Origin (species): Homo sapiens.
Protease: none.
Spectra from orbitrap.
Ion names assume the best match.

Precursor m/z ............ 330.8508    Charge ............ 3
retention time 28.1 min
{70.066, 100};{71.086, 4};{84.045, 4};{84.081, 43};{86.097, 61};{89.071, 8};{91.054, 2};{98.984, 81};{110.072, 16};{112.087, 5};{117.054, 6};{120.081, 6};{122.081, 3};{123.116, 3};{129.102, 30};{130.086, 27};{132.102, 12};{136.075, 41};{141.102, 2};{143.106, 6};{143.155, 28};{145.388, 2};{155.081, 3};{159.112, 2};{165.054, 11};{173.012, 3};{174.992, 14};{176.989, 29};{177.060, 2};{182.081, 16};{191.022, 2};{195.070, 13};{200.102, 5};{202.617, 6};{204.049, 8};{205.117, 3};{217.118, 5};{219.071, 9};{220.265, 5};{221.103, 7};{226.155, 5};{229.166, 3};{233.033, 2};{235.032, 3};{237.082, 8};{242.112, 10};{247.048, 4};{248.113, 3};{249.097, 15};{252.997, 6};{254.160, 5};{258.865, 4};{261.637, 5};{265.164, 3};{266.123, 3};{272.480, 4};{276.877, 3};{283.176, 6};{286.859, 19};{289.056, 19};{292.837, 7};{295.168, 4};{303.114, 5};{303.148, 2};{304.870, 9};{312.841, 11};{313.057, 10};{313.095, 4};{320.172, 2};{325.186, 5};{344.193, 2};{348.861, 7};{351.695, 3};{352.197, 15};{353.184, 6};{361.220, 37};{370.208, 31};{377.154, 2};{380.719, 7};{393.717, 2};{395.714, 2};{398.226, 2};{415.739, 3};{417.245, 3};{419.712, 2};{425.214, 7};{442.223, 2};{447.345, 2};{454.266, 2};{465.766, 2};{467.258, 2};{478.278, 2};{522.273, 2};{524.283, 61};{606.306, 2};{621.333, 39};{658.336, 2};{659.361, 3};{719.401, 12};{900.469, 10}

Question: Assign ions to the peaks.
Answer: y2 +SV at 205.12 | y3 +R at 361.22 | y4 +Y at 524.28 | y5 +P at 621.33 | b2 +KP at 226.16 | b3 +G at 283.18 | b4 +S at 370.21 | b5 +P at 467.26 | b7^2 +YR at 393.72 | y3-NH3 at 344.19 | b3-H2O at 265.16 | b4-H2O at 352.20 | b4-NH3 at 353.18 | PGS internal at 242.11 | immonium P at 70.07 | immonium K-NH3 at 84.08 | immonium R-NH3 at 112.09 | immonium Y at 136.08

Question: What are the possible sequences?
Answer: KPGSPYRSV
Assignment confidence: 0.99

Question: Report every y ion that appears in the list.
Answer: y2, y3, y4 and y5.